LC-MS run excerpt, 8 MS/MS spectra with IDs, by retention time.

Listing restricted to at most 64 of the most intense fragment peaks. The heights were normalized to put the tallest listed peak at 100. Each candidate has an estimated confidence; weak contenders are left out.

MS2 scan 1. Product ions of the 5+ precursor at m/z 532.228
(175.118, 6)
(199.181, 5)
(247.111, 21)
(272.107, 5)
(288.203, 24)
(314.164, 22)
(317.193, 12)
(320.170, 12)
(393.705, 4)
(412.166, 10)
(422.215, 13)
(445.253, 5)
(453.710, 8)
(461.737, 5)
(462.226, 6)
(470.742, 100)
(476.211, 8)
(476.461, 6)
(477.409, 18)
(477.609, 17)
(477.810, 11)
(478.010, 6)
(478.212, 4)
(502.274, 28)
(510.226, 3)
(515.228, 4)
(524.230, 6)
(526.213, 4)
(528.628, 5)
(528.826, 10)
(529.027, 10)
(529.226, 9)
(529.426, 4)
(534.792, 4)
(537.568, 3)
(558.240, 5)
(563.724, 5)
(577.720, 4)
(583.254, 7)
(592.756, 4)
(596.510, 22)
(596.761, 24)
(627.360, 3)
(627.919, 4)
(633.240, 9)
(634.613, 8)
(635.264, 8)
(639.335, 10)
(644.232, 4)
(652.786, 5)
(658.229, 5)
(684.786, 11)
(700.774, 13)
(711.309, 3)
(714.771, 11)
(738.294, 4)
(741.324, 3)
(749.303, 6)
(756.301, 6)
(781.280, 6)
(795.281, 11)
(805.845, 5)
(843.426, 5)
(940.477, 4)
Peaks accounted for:
| m/z | ion |
|---|---|
| 175.12 | y1 |
| 247.11 | a2 |
| 314.16 | y9^3 |
| 317.19 | y3 |
| 320.17 | y6^2 |
| 393.71 | y7^2 |
| 412.17 | b3 |
| 422.22 | y8^2 |
| 445.25 | y4 |
| 462.23 | y9-17^2 |
| 470.74 | y9^2 |
| 477.41 | y21^5 |
| 477.61 | y21^5+i |
| 477.81 | y21^5+2i |
| 478.01 | y21^5+3i |
| 502.27 | y5 |
| 526.21 | b4 |
| 528.63 | prec-18^5 |
| 528.83 | prec-17^5 |
| 529.03 | prec-17^5+i |
| 529.23 | prec-17^5+2i |
| 529.43 | prec-17^5+3i |
| 534.79 | y10^2 |
| 537.57 | y14^3 |
| 583.25 | y15^3 |
| 633.24 | b11^2 |
| 634.61 | y17^3 |
| 639.34 | y6 |
| 711.31 | y19^3 |
| 714.77 | b12^2 |
| 738.29 | b19^3 |
| 756.30 | b6 |
| 795.28 | b13^2 |
| 805.85 | y14^2 |
| 843.43 | y8 |
| 940.48 | y9 |
Top candidate: C[+58.0055]LHNTEGPHC[+58.0055]GYC[+58.0055]KPGFHGQAAR
Posterior probability: 90%
Species: Mus musculus

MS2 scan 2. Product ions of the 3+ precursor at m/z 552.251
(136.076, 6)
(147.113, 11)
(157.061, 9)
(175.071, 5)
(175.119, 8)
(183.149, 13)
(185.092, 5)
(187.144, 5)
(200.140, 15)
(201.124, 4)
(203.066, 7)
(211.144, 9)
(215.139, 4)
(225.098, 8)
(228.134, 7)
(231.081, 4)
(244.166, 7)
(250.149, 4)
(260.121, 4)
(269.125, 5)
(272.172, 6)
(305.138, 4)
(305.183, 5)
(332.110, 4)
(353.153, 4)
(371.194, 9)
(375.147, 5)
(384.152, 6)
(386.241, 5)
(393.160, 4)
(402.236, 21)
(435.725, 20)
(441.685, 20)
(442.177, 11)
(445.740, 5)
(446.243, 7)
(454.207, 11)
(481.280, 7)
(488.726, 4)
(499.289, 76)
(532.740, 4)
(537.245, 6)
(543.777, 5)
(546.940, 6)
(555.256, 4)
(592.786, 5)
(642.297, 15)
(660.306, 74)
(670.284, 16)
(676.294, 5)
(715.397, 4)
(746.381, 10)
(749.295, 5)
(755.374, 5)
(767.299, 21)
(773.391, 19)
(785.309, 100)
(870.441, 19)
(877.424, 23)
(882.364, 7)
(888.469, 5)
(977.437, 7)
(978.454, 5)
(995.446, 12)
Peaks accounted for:
| m/z | ion |
|---|---|
| 147.11 | y1 |
| 183.15 | int. PL-28 |
| 211.14 | int. PL |
| 225.10 | b2 |
| 250.15 | y5^2 |
| 269.13 | b5-18^2 |
| 305.18 | y3 |
| 332.11 | int. TDD |
| 384.15 | b7-18^2 |
| 393.16 | b7^2 |
| 402.24 | y4 |
| 435.73 | y8^2 |
| 441.69 | b8^2 |
| 454.21 | b4 |
| 481.28 | y5-18 |
| 499.29 | y5 |
| 537.25 | b5-18 |
| 555.26 | b5 |
| 642.30 | y6-18 |
| 660.31 | y6 |
| 670.28 | b6 |
| 755.37 | y7-18 |
| 767.30 | b7-18 |
| 773.39 | y7 |
| 785.31 | b7 |
| 870.44 | y8 |
| 882.36 | b8 |
| 977.44 | b9-18 |
| 978.45 | b9-18+i |
| 995.45 | b9 |
Top candidate: HSQTTDDPLC[+58.0055]PPGTK
Posterior probability: 90%
Species: Mus musculus

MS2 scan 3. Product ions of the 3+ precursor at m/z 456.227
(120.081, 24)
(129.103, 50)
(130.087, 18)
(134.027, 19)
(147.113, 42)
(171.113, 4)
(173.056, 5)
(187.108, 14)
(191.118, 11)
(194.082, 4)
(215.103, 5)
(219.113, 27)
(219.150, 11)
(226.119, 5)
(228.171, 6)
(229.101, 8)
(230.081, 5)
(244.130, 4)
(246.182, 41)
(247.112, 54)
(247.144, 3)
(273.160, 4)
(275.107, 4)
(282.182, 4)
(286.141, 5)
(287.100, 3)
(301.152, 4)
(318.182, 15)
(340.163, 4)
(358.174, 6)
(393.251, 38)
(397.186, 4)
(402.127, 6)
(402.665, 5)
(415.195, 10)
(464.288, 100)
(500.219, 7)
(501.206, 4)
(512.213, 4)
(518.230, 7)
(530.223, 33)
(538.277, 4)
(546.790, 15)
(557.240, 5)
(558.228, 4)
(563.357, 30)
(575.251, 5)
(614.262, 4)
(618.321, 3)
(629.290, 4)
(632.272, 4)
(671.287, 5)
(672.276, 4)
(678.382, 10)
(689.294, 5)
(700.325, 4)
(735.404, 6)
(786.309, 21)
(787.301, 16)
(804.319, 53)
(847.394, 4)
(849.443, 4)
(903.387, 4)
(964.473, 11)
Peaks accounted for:
| m/z | ion |
|---|---|
| 120.08 | imm F |
| 129.10 | y1-18 |
| 130.09 | y1-17 |
| 134.03 | a1 |
| 147.11 | y1 |
| 171.11 | int. VA |
| 173.06 | int. DG |
| 187.11 | int. DV-28 |
| 191.12 | int. AF-28 |
| 215.10 | int. DV |
| 219.11 | int. AF |
| 219.15 | int. FV-28 |
| 228.17 | y2-18 |
| 230.08 | int. DGG |
| 244.13 | int. KD |
| 246.18 | y2 |
| 247.11 | a2 |
| 247.14 | int. FV |
| 275.11 | b2 |
| 282.18 | y5^2 |
| 286.14 | int. DVA |
| 287.10 | int. DGGG |
| 301.15 | int. KDG |
| 318.18 | int. VAF |
| 358.17 | int. KDGG |
| 393.25 | y3 |
| 402.67 | b8^2 |
| 464.29 | y4 |
| 500.22 | b4-18 |
| 501.21 | b4-17 |
| 518.23 | b4 |
| 538.28 | y11-17^2 |
| 546.79 | y11^2 |
| 557.24 | b5-18 |
| 558.23 | b5-17 |
| 563.36 | y5 |
| 575.25 | b5 |
| 614.26 | b6-18 |
| 632.27 | b6 |
| 671.29 | b7-18 |
| 678.38 | y6 |
| 689.29 | b7 |
| 735.40 | y7 |
| 786.31 | b8-18 |
| 787.30 | b8-17 |
| 804.32 | b8 |
| 849.44 | y9 |
| 903.39 | b9 |
| 964.47 | y10 |
Top candidate: C[+58.0055]LKDGGGDVAFVK
Posterior probability: 90%

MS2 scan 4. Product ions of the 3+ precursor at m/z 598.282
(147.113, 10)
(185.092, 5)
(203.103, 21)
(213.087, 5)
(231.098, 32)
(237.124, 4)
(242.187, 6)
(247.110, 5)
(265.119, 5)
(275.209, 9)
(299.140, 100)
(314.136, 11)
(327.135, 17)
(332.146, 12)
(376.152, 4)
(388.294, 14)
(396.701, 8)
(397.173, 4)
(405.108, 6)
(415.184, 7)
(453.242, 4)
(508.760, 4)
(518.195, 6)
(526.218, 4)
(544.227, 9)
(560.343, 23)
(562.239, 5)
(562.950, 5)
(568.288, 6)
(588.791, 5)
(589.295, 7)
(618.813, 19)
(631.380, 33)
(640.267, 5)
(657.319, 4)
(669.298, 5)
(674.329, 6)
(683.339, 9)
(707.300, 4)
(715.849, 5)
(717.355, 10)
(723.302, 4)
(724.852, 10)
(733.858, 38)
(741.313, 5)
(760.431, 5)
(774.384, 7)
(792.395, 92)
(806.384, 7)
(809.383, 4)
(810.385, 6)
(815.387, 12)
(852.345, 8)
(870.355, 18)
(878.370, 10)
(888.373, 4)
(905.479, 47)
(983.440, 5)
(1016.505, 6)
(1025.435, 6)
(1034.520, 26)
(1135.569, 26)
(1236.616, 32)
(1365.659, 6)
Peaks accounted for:
| m/z | ion |
|---|---|
| 147.11 | y1 |
| 185.09 | int. TT-18 |
| 203.10 | int. TT |
| 213.09 | int. TE-18 |
| 231.10 | int. TE |
| 237.12 | int. YT-28 |
| 242.19 | int. LK |
| 247.11 | int. YT-18 |
| 265.12 | int. YT |
| 275.21 | y2 |
| 299.14 | a2 |
| 314.14 | int. TET-18 |
| 327.14 | b2 |
| 332.15 | int. TET |
| 388.29 | y3 |
| 396.70 | y7^2 |
| 405.11 | int. C[+58.0055]AGD |
| 453.24 | y8^2 |
| 508.76 | y9-18^2 |
| 560.34 | y5 |
| 568.29 | y10^2 |
| 618.81 | y11^2 |
| 631.38 | y6 |
| 640.27 | b5-18 |
| 674.33 | y12-18^2 |
| 683.34 | y12^2 |
| 724.85 | y13-18^2 |
| 733.86 | y13^2 |
| 741.31 | b6-18 |
| 774.38 | y7-18 |
| 792.40 | y7 |
| 806.38 | y14-18^2 |
| 815.39 | y14^2 |
| 870.36 | b7-18 |
| 888.37 | b7 |
| 905.48 | y8 |
| 983.44 | b8-18 |
| 1016.51 | y9-18 |
| 1034.52 | y9 |
| 1135.57 | y10 |
| 1236.62 | y11 |
| 1365.66 | y12 |
Top candidate: YYTETTEIC[+58.0055]AGDLKK
Posterior probability: 90%

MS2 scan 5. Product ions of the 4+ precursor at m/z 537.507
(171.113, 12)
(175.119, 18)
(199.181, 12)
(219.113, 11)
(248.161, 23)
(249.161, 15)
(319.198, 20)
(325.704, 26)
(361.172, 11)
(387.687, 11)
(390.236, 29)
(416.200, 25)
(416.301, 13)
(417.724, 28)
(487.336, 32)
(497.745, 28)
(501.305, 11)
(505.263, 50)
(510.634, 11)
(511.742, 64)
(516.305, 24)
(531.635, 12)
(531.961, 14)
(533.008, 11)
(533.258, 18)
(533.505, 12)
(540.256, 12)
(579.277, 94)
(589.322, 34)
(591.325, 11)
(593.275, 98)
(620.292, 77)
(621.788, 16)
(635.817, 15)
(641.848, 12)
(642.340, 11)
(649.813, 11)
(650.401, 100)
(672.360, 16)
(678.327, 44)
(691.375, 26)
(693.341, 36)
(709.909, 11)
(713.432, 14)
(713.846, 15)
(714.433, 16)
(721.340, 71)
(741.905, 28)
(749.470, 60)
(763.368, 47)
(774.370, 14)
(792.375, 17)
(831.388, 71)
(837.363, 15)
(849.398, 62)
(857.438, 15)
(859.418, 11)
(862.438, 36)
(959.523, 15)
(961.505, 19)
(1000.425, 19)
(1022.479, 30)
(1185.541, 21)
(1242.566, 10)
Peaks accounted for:
| m/z | ion |
|---|---|
| 171.11 | int. IG |
| 248.16 | y2 |
| 319.20 | y3 |
| 361.17 | y7^2 |
| 387.69 | y8-18^2 |
| 390.24 | y4 |
| 416.20 | y9-18^2 |
| 505.26 | y5 |
| 511.74 | b8^2 |
| 533.01 | prec-18^4 |
| 533.26 | prec-17^4 |
| 533.51 | prec-17^4+i |
| 593.28 | b9^2 |
| 620.29 | y6 |
| 649.81 | b10^2 |
| 678.33 | b11^2 |
| 713.85 | b12^2 |
| 721.34 | y7 |
| 774.37 | y8-18 |
| 792.38 | y8 |
| 831.39 | y9-18 |
| 849.40 | y9 |
| 859.42 | b7 |
| 1022.48 | b8 |
| 1185.54 | b9 |
Top candidate: GKENRLC[+58.0055]YYIGATDDAATK
Posterior probability: 90%
Species: Mus musculus

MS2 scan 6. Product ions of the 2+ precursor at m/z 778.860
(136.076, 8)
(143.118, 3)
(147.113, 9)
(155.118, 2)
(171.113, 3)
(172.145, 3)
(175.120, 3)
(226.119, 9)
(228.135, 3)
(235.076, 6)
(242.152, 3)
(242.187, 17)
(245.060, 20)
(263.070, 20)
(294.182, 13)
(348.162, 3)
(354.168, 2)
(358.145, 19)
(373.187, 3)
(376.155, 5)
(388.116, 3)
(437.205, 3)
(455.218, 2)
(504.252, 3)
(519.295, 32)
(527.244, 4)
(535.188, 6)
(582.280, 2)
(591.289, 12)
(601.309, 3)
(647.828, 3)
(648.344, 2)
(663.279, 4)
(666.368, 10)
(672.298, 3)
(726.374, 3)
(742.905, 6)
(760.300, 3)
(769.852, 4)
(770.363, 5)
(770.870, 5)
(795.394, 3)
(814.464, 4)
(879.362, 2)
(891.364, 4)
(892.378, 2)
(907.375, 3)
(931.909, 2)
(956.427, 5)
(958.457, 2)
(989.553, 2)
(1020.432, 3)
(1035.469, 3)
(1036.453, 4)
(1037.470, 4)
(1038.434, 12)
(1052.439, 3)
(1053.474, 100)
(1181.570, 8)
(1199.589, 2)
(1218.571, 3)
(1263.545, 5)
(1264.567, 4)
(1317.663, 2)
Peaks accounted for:
| m/z | ion |
|---|---|
| 147.11 | y1 |
| 226.12 | int. PQ |
| 235.08 | a2 |
| 242.19 | int. LK |
| 245.06 | b2-18 |
| 263.07 | b2 |
| 294.18 | y2 |
| 348.16 | a3 |
| 358.15 | b3-18 |
| 373.19 | int. FPQ |
| 376.16 | b3 |
| 388.12 | int. PC[+58.0055]E |
| 504.25 | b4 |
| 519.30 | y4 |
| 527.24 | y8^2 |
| 535.19 | int. PC[+58.0055]EF |
| 582.28 | y9-18^2 |
| 591.29 | y9^2 |
| 601.31 | b5 |
| 647.83 | y10^2 |
| 666.37 | y5 |
| 760.30 | int. PC[+58.0055]EFPQ |
| 769.85 | prec-18^2 |
| 770.36 | prec-18^2+i |
| 770.87 | prec-18^2+2i |
| 891.36 | b7 |
| 892.38 | b7+i |
| 956.43 | y7 |
| 1020.43 | b8-18 |
| 1035.47 | y8-18 |
| 1036.45 | y8-17 |
| 1037.47 | y8-17+i |
| 1038.43 | b8 |
| 1053.47 | y8 |
| 1181.57 | y9 |
| 1263.55 | b10 |
| 1264.57 | b10+i |
Top candidate: C[+58.0055]TLKPC[+58.0055]EFPQFK
Posterior probability: 90%

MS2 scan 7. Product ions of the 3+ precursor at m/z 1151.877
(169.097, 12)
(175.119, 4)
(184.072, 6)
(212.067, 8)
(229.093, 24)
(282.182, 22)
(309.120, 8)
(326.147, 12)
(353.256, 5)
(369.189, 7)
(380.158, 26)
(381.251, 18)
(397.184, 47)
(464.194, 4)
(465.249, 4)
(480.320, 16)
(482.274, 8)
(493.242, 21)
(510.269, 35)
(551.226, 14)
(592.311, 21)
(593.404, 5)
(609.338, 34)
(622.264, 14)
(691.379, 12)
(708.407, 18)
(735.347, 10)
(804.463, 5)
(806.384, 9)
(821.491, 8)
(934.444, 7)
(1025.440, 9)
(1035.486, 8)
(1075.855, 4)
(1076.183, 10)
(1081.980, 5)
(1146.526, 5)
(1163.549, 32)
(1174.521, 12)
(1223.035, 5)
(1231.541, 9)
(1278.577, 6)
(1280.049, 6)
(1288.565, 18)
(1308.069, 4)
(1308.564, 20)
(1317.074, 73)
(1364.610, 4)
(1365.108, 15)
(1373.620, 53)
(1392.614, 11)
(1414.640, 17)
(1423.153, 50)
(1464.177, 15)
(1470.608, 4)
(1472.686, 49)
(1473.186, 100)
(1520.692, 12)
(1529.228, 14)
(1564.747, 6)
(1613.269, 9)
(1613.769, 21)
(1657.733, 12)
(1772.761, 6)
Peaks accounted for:
| m/z | ion |
|---|---|
| 169.10 | int. PA |
| 175.12 | y1 |
| 212.07 | b2-17 |
| 229.09 | b2 |
| 282.18 | int. PAI |
| 309.12 | b3-17 |
| 326.15 | b3 |
| 369.19 | a4 |
| 380.16 | b4-17 |
| 381.25 | int. PAIV |
| 397.18 | b4 |
| 464.19 | y3 |
| 480.32 | int. PAIVV |
| 482.27 | a5 |
| 493.24 | b5-17 |
| 510.27 | b5 |
| 551.23 | y4 |
| 592.31 | b6-17 |
| 593.40 | int. PAIVVI |
| 609.34 | b6 |
| 622.26 | y5 |
| 691.38 | b7-17 |
| 708.41 | b7 |
| 735.35 | y6 |
| 804.46 | b8-17 |
| 806.38 | y7 |
| 821.49 | b8 |
| 934.44 | y8 |
| 1025.44 | y18^2 |
| 1035.49 | y9 |
| 1075.86 | y30^3 |
| 1076.18 | y30^3+i |
| 1081.98 | y19^2 |
| 1146.53 | y11-17 |
| 1163.55 | y11 |
| 1223.04 | y22-17^2 |
| 1231.54 | y22^2 |
| 1278.58 | y12 |
| 1280.05 | y23-17^2 |
| 1288.57 | y23^2 |
| 1308.07 | y24-18^2 |
| 1308.56 | y24-17^2 |
| 1317.07 | y24^2 |
| 1364.61 | y25-18^2 |
| 1365.11 | y25-17^2 |
| 1373.62 | y25^2 |
| 1392.61 | y13 |
| 1414.64 | y26-17^2 |
| 1423.15 | y26^2 |
| 1464.18 | y27-17^2 |
| 1472.69 | y27^2 |
| 1473.19 | y27^2+i |
| 1520.69 | y14 |
| 1529.23 | y28^2 |
| 1564.75 | y29^2 |
| 1613.27 | y30^2 |
| 1613.77 | y30^2+i |
| 1657.73 | y15 |
| 1772.76 | y16 |
Top candidate: NNPAIVVIGNNGQINYDHQNDGATQALASC[+58.0055]QR
Posterior probability: 90%
Species: Mus musculus

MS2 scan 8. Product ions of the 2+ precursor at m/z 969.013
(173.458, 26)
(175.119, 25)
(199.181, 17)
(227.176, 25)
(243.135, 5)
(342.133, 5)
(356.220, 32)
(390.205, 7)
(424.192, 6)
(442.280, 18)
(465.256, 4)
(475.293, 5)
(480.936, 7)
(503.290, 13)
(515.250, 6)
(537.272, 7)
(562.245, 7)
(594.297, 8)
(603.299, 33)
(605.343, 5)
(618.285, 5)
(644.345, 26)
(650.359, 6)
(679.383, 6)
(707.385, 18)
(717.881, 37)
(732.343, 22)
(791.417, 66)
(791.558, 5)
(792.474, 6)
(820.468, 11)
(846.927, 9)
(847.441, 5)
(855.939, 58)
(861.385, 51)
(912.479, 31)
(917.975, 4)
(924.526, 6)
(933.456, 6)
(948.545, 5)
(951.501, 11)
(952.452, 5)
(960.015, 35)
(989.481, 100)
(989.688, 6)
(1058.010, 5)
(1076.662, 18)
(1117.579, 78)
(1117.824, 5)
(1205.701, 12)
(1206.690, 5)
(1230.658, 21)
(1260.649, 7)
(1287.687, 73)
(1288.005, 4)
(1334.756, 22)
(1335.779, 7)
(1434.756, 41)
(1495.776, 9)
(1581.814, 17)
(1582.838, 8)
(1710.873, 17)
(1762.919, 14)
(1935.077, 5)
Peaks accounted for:
| m/z | ion |
|---|---|
| 175.12 | y1 |
| 199.18 | a2 |
| 227.18 | b2 |
| 243.14 | int. LE |
| 356.22 | b3 |
| 390.21 | int. LEF |
| 424.19 | int. EFF |
| 442.28 | y4 |
| 465.26 | int. FFGL |
| 475.29 | a4 |
| 503.29 | b4 |
| 537.27 | int. LEFF |
| 603.30 | y5 |
| 644.35 | y11^2 |
| 650.36 | b5 |
| 679.38 | a6 |
| 707.39 | b6 |
| 717.88 | y12^2 |
| 732.34 | y6 |
| 791.42 | y13^2 |
| 792.47 | a7 |
| 820.47 | b7 |
| 846.93 | y14-18^2 |
| 847.44 | y14-18^2+i |
| 855.94 | y14^2 |
| 861.39 | y7 |
| 912.48 | y15^2 |
| 960.02 | prec-18^2 |
| 989.48 | y8 |
| 1076.66 | b9 |
| 1117.58 | y9 |
| 1205.70 | b10 |
| 1206.69 | b10+i |
| 1230.66 | y10 |
| 1287.69 | y11 |
| 1334.76 | b11 |
| 1335.78 | b11+i |
| 1434.76 | y12 |
| 1495.78 | b12 |
| 1581.81 | y13 |
| 1582.84 | y13+i |
| 1710.87 | y14 |
| 1762.92 | b15 |
Top candidate: ILEFFGLKKEEC[+58.0055]PAVR
Posterior probability: 90%
Species: Mus musculus

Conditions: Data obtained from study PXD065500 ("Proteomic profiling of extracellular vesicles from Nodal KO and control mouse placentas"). Species sampled: Mus musculus. The sample: material: placental extracellular vesicles; time: embryonic day 10.5; extract: size exclusion chromatography EVs, gel band. For digestion, trypsin was used. Spectra from Orbitrap Fusion.